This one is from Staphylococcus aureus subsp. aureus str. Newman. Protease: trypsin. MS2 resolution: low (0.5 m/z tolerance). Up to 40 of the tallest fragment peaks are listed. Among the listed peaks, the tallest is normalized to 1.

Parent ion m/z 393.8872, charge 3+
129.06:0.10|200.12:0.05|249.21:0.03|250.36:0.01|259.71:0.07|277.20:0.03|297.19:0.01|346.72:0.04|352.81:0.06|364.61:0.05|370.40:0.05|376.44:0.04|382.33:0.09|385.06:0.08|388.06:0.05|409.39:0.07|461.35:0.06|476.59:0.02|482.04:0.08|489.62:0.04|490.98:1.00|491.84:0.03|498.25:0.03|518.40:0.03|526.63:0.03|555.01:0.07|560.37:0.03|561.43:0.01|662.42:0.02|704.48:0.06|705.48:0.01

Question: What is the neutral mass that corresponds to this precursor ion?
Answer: Neutral mass = 3 × (m/z − 1.00728) = 1178.640 Da.

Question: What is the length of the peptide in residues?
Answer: 10 residues long.

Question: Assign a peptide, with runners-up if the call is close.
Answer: AKYIGETNRK, very strong

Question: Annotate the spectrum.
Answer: 129.06 is y1-H2O; 200.12 is b2; 259.71 is y4²⁺; 352.81 is y6²⁺; 382.33 is b7²⁺; 388.06 is p-H2O³⁺; 409.39 is y7²⁺; 490.98 is y8²⁺; 518.40 is y4; 555.01 is y9²⁺; 662.42 is b6; 704.48 is y6; 705.48 is y6 M+1